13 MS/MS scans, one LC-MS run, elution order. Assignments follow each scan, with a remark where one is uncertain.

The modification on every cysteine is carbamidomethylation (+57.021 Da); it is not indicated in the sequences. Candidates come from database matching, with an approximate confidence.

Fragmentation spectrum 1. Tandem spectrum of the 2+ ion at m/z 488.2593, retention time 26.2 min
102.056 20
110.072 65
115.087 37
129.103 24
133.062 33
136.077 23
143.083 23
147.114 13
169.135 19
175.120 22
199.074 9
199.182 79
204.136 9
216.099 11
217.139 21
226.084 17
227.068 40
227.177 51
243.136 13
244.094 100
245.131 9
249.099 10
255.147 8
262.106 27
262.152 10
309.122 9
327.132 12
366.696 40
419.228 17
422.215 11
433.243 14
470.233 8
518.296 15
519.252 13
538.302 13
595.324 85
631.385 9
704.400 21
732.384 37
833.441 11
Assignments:
* 147.114 = y1
* 433.243 = y4
* 704.400 = y7
* 833.441 = y8
* 143.083 = b2
* 129.103 = y1-H2O
* 115.087 = a2
* 102.056 = Imm-E
Suggested sequence: AAESAINTAK, probability 0.90
Mods: none

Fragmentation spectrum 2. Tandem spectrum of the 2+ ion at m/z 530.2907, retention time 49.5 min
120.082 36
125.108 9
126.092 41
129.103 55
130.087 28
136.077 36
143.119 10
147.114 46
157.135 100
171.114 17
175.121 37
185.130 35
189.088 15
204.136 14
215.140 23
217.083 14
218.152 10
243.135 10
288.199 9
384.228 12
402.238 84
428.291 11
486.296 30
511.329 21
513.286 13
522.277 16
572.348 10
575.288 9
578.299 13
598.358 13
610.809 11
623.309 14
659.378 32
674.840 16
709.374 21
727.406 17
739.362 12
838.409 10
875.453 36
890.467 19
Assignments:
* 147.114 = y1
* 204.136 = y2
* 402.238 = y4
* 572.348 = y6
* 659.378 = y7
* 875.453 = y9
* 185.130 = b2
* 129.103 = y1-H2O
* 130.087 = y1-NH3
* 384.228 = y4-H2O
* 157.135 = a2
* 143.119 = internal GL-CO
* 171.114 = internal GL
* 189.088 = internal SE-CO
* 217.083 = internal SE
Suggested sequence: ALSESGLPTGK, probability 0.99
Mods: none

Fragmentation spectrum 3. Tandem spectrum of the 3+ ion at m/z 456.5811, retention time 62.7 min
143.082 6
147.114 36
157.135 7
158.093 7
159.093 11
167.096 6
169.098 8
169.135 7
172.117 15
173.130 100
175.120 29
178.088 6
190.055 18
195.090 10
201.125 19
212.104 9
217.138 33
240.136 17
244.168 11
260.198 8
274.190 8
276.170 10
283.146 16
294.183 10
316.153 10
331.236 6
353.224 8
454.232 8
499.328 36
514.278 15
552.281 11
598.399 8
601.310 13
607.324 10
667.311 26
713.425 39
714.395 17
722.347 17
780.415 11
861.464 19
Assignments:
* 175.120 = y1
* 514.278 = y4
* 601.310 = y5
* 714.395 = y6
* 861.464 = y7
* 158.093 = y1-NH3
Suggested sequence: GAALGHFLSPNQR, probability 0.90
Mods: none
Probable co-eluting peptide: TVDVPAALK [z=2] - y1 147.114, b2 201.125, y2 260.198, b3 316.153, y3 331.236, y5 499.328, y6 598.399, y7 713.425

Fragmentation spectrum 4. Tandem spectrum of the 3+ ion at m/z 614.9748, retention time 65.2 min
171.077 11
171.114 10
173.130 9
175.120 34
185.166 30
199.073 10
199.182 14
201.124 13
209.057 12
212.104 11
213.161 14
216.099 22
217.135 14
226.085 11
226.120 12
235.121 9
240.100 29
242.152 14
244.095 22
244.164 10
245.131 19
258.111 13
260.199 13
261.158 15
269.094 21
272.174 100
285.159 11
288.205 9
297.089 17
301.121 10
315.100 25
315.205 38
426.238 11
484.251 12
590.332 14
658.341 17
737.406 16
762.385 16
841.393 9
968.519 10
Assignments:
* 261.158 = y2
* 968.519 = y8
* 658.341 = y11 2+
* 244.095 = b2
* 226.085 = b2-H2O
* 216.099 = a2
Suggested sequence: NEGLNPSYHQLDITNK, probability 0.90
Mods: none | Protein match: carbonyl reductase (NADPH) (101745818, A0A8R2AIK7)

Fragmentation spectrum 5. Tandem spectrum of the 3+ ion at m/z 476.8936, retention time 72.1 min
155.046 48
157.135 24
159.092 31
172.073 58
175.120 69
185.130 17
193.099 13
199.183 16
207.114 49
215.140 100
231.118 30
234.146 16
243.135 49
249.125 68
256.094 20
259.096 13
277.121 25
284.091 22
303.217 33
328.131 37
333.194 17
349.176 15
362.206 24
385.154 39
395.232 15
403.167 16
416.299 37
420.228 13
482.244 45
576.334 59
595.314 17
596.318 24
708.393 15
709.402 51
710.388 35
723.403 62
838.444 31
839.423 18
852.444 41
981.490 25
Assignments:
* 175.120 = y1
* 303.217 = y2
* 416.299 = y3
* 576.334 = y4
* 723.403 = y5
* 362.206 = y5 2+
* 852.444 = y6
* 981.490 = y7
* 172.073 = b2
* 482.244 = y7-H2O 2+
* 155.046 = b2-NH3
* 284.091 = b3-NH3
Suggested sequence: GNEFEEFCLKR, probability 0.99
Mods: only the fixed ones | Protein match: RNA helicase (A0A8R2LZM7)

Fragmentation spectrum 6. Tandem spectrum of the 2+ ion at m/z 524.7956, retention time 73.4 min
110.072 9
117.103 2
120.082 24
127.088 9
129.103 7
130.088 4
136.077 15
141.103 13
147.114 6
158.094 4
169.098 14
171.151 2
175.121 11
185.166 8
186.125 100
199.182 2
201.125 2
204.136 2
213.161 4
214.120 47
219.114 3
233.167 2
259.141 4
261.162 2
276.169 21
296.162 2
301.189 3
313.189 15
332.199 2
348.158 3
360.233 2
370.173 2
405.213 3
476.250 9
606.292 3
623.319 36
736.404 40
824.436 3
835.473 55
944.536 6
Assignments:
* 175.121 = y1
* 276.169 = y2
* 405.213 = y3
* 476.250 = y4
* 623.319 = y5
* 736.404 = y6
* 835.473 = y7
* 214.120 = b2
* 313.189 = b3
* 158.094 = y1-NH3
* 259.141 = y2-NH3
* 606.292 = y5-NH3
* 296.162 = b3-NH3
* 186.125 = a2
* 185.166 = internal VI-CO
* 213.161 = internal VI
* 219.114 = internal FA
* 233.167 = internal IF-CO
* 261.162 = internal IF
* 332.199 = internal IFA
* 348.158 = internal FAE
* 360.233 = internal VIF
* 120.082 = Imm-F
Suggested sequence: NVVIFAETR, probability 0.99
Mods: none

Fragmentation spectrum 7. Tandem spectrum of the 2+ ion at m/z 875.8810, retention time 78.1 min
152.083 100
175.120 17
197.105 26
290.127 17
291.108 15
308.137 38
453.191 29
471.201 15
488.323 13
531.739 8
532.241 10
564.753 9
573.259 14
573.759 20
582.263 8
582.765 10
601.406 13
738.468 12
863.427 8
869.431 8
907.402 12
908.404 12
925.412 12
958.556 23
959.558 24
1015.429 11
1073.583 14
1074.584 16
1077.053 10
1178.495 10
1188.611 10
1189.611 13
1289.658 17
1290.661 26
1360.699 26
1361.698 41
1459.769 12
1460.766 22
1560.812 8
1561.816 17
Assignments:
* 1015.429 = y9
* 1178.495 = y10
* 573.259 = b5
Suggested sequence: GIESWYSEGETYDSK, probability 0.60

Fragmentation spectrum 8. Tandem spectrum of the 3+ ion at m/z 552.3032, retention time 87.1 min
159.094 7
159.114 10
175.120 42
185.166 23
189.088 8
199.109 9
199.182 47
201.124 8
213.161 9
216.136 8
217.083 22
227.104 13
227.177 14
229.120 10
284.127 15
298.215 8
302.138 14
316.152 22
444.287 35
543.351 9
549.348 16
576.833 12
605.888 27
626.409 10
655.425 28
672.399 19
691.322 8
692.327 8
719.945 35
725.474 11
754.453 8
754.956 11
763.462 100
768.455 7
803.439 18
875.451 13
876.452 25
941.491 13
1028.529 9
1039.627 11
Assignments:
* 175.120 = y1
* 941.491 = y7
* 1028.529 = y8
* 213.161 = b2
* 185.166 = a2
* 159.094 = Imm-W
Suggested sequence: IVSVDLSPEWPEKR, probability 0.90
Mods: none | Protein match: Gem-associated protein 5 (A0A8R2DLY2)

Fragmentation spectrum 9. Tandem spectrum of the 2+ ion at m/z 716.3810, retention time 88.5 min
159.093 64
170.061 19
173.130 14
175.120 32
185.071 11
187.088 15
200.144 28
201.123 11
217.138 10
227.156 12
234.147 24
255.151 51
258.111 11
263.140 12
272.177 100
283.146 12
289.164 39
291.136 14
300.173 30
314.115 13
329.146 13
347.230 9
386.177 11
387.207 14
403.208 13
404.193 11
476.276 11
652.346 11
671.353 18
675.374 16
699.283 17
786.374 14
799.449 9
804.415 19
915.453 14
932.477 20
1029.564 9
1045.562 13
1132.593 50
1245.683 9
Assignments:
* 234.147 = y2
* 347.230 = y3
* 476.276 = y4
* 675.374 = y6
* 804.415 = y7
* 932.477 = y8
* 1045.562 = y9
* 1132.593 = y10
* 1245.683 = y11
* 300.173 = b2
* 387.207 = b3
* 915.453 = y8-NH3
* 272.177 = a2
* 173.130 = internal LS-CO
* 201.123 = internal LS
* 258.111 = internal QE
* 329.146 = internal QEA
* 159.093 = Imm-W
Suggested sequence: WLSLQEAQEISK, probability 0.99
Mods: none | Protein match: Bis(5'-nucleosyl)-tetraphosphatase [asymmetrical] (101741900, A0A8R2GAF3)

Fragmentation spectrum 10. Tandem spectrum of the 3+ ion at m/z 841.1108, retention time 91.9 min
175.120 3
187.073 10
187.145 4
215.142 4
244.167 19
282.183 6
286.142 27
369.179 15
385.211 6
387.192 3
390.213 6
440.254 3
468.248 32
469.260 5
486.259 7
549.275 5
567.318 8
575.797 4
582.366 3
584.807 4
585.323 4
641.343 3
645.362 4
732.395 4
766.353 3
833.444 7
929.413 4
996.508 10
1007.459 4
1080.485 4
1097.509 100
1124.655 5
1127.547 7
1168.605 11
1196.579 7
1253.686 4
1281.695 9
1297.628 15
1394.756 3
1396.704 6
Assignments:
* 244.167 = y2
* 645.362 = y7
* 732.395 = y8
* 833.444 = y9
* 1127.547 = y11
* 996.508 = b10
* 1168.605 = b12
* 584.807 = b12 2+
* 1281.695 = b13
* 641.343 = b13 2+
* 575.797 = b12-H2O 2+
* 215.142 = a2
* 1253.686 = a13
Suggested sequence: IESVRPGAADTAIIMYTSGSTGVPK, probability 0.90
Mods: none | Protein match: long-chain-fatty-acid--CoA ligase (A0A8R2HLR6)

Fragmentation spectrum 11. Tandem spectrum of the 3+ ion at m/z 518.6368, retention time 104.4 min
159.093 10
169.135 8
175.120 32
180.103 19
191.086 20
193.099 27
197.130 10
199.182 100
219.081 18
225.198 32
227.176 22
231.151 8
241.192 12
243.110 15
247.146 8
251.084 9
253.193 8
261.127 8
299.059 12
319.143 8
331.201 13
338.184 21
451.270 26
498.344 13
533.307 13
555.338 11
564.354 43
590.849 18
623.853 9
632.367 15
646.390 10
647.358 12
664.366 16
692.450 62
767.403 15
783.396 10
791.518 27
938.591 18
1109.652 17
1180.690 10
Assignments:
* 175.120 = y1
* 338.184 = y2
* 451.270 = y3
* 564.354 = y4
* 692.450 = y5
* 791.518 = y6
* 938.591 = y7
* 1109.652 = y9
* 1180.690 = y10
* 590.849 = y10 2+
* 664.366 = y11 2+
* 227.176 = b2
* 632.367 = y11-CH4SO 2+
* 199.182 = a2
* 191.086 = internal M(ox)A-CO
* 219.081 = internal M(ox)A
* 243.110 = internal AGN
* 247.146 = internal FV
* 261.127 = internal IM(ox)
* 319.143 = internal GNF
Suggested sequence: LIM(ox)AGNFVKLIYR, probability 0.99
Mods: oxidation on M3

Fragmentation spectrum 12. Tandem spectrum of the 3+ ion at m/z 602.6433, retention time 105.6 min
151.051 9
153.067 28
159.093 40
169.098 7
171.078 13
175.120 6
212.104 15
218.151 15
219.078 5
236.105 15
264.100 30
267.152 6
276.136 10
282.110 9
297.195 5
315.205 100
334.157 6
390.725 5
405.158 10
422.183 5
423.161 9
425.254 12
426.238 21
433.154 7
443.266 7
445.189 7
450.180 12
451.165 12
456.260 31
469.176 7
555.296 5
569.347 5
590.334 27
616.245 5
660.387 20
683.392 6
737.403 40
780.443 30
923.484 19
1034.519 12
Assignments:
* 175.120 = y1
* 456.260 = y4
* 569.347 = y5
* 683.392 = y6
* 780.443 = y7
* 390.725 = y7 2+
Suggested sequence: ATFESFETLPNLPSPR, probability 0.90
Mods: none

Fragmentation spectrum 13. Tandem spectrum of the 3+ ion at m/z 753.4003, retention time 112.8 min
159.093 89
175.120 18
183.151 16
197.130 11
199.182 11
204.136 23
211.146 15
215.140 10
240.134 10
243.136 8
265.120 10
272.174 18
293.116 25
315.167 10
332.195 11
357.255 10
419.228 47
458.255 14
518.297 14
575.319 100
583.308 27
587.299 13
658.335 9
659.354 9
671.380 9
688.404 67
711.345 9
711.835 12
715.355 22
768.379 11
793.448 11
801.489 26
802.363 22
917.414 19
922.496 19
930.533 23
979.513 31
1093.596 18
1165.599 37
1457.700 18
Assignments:
* 204.136 = y2
* 332.195 = y3
* 419.228 = y4
* 518.297 = y5
* 575.319 = y6
* 688.404 = y7
* 801.489 = y8
* 930.533 = y9
* 1093.596 = y10
* 583.308 = b5
* 793.448 = b7
* 922.496 = b8
* 979.513 = b9
* 1165.599 = b10
* 1457.700 = b12
* 315.167 = y3-NH3
* 671.380 = y7-NH3
* 183.151 = internal PL-CO
* 211.146 = internal PL
* 215.140 = internal LE-CO
* 243.136 = internal LE
* 265.120 = internal YE-CO
* 293.116 = internal YE
* 159.093 = Imm-W
Suggested sequence: KPLDEPLEGWYEIIGVSQGK, probability 0.99
Mods: none | Protein match: Replication protein A small subunit (BmRPA3, Q5TLD1)

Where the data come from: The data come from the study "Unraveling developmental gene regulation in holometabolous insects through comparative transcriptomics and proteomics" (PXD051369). Material from Bombyx mori was analysed. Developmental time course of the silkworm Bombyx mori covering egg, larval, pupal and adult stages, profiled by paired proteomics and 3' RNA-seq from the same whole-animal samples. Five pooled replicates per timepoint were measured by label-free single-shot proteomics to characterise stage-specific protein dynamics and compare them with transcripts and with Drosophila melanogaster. The peptides result from digestion with trypsin. Fragmentation by HCD; spectra measured on Orbitrap Exploris 480.